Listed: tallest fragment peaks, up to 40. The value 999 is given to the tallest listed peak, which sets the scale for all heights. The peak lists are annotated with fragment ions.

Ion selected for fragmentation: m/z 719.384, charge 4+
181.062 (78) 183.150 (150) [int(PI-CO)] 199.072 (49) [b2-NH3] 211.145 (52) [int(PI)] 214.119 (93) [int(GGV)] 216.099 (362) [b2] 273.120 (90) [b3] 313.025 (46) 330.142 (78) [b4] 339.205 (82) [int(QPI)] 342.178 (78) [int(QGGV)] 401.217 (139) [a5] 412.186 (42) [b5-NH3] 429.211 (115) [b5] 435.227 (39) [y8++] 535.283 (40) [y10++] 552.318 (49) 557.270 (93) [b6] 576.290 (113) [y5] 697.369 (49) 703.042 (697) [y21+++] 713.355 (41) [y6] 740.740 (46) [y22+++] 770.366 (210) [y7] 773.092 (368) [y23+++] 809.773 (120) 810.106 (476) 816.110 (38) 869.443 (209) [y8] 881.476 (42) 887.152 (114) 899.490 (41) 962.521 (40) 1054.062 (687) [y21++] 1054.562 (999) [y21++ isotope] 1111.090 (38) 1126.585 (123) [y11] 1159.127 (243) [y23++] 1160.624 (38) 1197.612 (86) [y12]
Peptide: SQGGVQPIPSQGGKLEIAGTVVGHWAGSR with an M+1 precursor
Confidence: good
Modifications: none
Calculated monoisotopic mass: 2872.4944 Da
Matched intensity: 82%
Cleavages seen: 14 of 28
Protein match: Constitutive coactivator of PPAR-gamma-like protein 1 (FAM120A, Q9NZB2)
Position in protein: 933-961

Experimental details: Material from Homo sapiens was analysed. Protease used: trypsin. Fragmentation method: HCD.